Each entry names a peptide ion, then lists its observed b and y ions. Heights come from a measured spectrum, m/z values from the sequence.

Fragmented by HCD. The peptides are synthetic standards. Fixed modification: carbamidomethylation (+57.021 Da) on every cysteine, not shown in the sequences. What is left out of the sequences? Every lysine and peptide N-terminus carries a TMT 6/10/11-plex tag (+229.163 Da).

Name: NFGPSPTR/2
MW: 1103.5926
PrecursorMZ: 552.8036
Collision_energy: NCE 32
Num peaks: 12
175.119 909 y1
276.167 20 y2
344.213 470 b1
373.219 140 y3
491.282 320 b2
548.303 440 b3
557.304 140 y5
614.326 340 y6
645.356 50 b4
732.388 999 b5
761.394 340 y7
930.488 390 b7

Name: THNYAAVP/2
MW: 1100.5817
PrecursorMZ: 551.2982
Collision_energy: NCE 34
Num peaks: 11
116.071 130 y1
215.139 40 y2
373.195 619 b4^2
408.714 999 b5^2
444.232 539 b6^2
468.277 40 b2
582.320 60 b3
745.383 30 b4
816.420 70 b5
887.457 150 b6
986.526 40 b7

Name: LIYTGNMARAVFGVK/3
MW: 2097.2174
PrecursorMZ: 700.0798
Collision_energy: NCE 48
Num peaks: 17
343.254 999 b1
376.276 470 y1
456.338 460 b2
475.344 90 y2
532.366 240 y3
619.402 190 b3
625.350 10 b9^2
679.434 160 y4
689.895 10 y11^2
720.449 80 b4
777.471 120 b5
778.502 80 y5
821.950 10 y13^2
849.540 40 y6
891.514 200 b6
1022.554 40 b7
1093.591 20 b8

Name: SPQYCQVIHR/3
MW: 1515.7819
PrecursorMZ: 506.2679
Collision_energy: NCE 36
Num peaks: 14
156.593 20 y2^2
175.119 559 y1
213.135 30 y3^2
312.178 220 y2
317.202 390 b1
425.262 410 y3
524.330 360 y4
542.314 999 b3
652.389 420 y5
705.377 430 b4
812.420 350 y6
865.408 50 b5
975.483 120 y7
993.466 90 b6

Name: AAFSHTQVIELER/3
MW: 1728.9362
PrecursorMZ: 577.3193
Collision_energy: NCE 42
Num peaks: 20
175.119 539 y1
301.207 240 b1
304.162 70 y2
330.190 20 y5^2
372.206 130 b5^2
372.244 549 b2
417.246 280 y3
422.729 310 b6^2
486.759 140 b7^2
519.313 749 b3
546.288 190 y4
606.345 999 b4
659.372 350 y5
743.404 50 b5
758.441 260 y6
844.451 20 b6
886.499 160 y7
987.547 160 y8
1124.606 10 y9
1211.638 10 y10

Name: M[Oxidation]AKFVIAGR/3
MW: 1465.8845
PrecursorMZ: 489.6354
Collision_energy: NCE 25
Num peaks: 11
175.119 999 y1
377.206 143 b1
403.254 428 b3^2
416.262 285 y4
476.788 285 b4^2
510.332 143 y7^2
526.322 428 b5^2
545.850 571 y8^2
582.864 428 b6^2
618.383 428 b7^2
646.894 571 b8^2